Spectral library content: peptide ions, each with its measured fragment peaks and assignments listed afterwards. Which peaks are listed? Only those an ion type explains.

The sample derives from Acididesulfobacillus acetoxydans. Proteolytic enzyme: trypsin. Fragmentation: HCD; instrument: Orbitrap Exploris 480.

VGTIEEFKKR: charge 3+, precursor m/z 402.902
102.056, 10.2 (imm E)
112.087, 7.3 (imm R-NH3)
120.081, 17.5 (imm F)
129.103, 100.0 (a2)
129.115, 5.6 (imm R)
157.099, 10.7 (b2)
158.093, 4.9 (y1-NH3)
175.120, 75.8 (y1)
289.693, 6.1 (y4(2+))
303.217, 8.8 (y2)
345.211, 5.1 (y5-H2O(2+))
405.213, 9.1 (EFK internal)
409.730, 15.0 (y6-H2O(2+))
418.738, 18.8 (y6(2+))
431.312, 9.3 (y3)
475.280, 26.0 (y7(2+))
525.800, 20.7 (y8(2+))
545.310, 50.0 (y9-H2O(2+))
554.313, 76.1 (y9(2+))
578.379, 22.6 (y4)
707.422, 28.1 (y5)
818.461, 8.4 (y6-H2O)
836.466, 61.3 (y6)
949.557, 12.5 (y7)
Reliability: 0.99

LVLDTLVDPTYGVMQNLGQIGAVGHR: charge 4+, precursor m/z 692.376
101.072, 10.1 (imm Q)
104.054, 19.2 (imm M)
110.072, 10.8 (imm H)
136.076, 88.5 (imm Y)
143.118, 27.3 (LG-CO internal)
171.114, 17.7 (LG internal)
175.120, 14.5 (y1)
185.166, 85.3 (a2)
187.109, 14.1 (VD-CO internal)
187.145, 10.5 (TL-CO internal)
199.108, 7.5 (PT internal)
213.161, 70.0 (b2)
215.105, 12.3 (VD internal)
215.140, 9.9 (TL internal)
228.137, 10.2 (NL internal)
243.110, 7.5 (QN internal)
260.108, 11.1 (MQ internal)
312.156, 12.5 (VDP internal)
320.161, 7.2 (YGV internal)
328.189, 8.6 (VLD internal)
330.168, 19.2 (LDT internal)
369.200, 27.2 (y3)
425.244, 7.3 (LVDP internal)
429.235, 20.1 (VLDT internal)
441.276, 10.6 (b4)
443.251, 11.8 (LDTL internal)
468.274, 11.9 (y4)
524.307, 12.4 (b5-H2O)
539.307, 12.9 (y5)
542.326, 34.0 (b5)
561.315, 13.9 (y11(2+))
596.328, 100.0 (y6)
616.836, 20.4 (y12-NH3(2+))
625.343, 22.2 (y12(2+))
633.319, 7.4 (y18(3+))
637.392, 10.7 (b6-H2O)
655.414, 32.4 (b6)
709.414, 52.2 (y7)
740.400, 16.1 (y14(2+))
754.469, 10.6 (b7)
760.395, 9.7 (y15-NH3(2+))
768.908, 53.9 (y15(2+))
837.473, 24.3 (y8)
850.451, 34.2 (y16(2+))
869.497, 24.5 (b8)
892.447, 17.6 (y17-NH3(2+))
894.495, 69.3 (y9)
940.484, 11.4 (y18-H2O(2+))
949.485, 36.2 (y18(2+))
1007.005, 16.0 (y19(2+))
1007.575, 26.6 (y10)
1049.589, 11.8 (b10-H2O)
1056.535, 7.2 (y20(2+))
1057.043, 10.9 (y20(2+) isotope)
1121.628, 27.2 (y11)
1249.672, 9.8 (y12)
1380.720, 7.4 (y13)
Reliability: 0.99

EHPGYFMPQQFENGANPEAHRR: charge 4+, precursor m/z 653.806
101.072, 9.8 (imm Q)
102.056, 6.0 (a1)
104.053, 26.3 (imm M)
110.072, 8.0 (imm H)
120.081, 26.2 (imm F)
136.077, 4.7 (imm Y)
155.083, 7.3 (PG internal)
175.120, 17.2 (y1)
198.125, 5.8 (PQ-CO internal)
226.120, 38.2 (PQ internal)
249.099, 8.4 (b2-H2O)
267.111, 18.7 (b2)
318.146, 8.7 (PGY internal)
354.179, 19.9 (PQQ internal)
383.213, 4.9 (y6(2+))
465.215, 15.8 (PGYF internal)
504.261, 31.8 (y9(2+))
552.769, 7.1 (y10-NH3(2+))
561.285, 49.9 (y10(2+))
584.285, 34.6 (y15(3+))
596.255, 16.9 (PGYFM internal)
608.275, 6.1 (b10(2+))
616.792, 11.2 (y11-H2O(2+))
625.806, 56.8 (y11(2+))
690.826, 6.4 (y12-NH3(2+))
699.340, 100.0 (y12(2+))
713.310, 9.4 (b6-H2O)
731.318, 49.9 (b6)
748.395, 7.3 (y6-NH3)
754.371, 11.2 (y13-H2O(2+))
754.861, 40.6 (y13-NH3(2+))
763.371, 62.2 (y13(2+))
818.392, 5.1 (y14-H2O(2+))
818.888, 23.1 (y14-NH3(2+))
827.395, 24.5 (y14(2+))
834.368, 15.1 (a7)
844.340, 11.6 (b7-H2O)
862.356, 66.5 (b7)
867.412, 11.2 (y15-NH3(2+))
875.928, 53.8 (y15(2+))
1087.484, 9.1 (b9)
Reliability: 0.99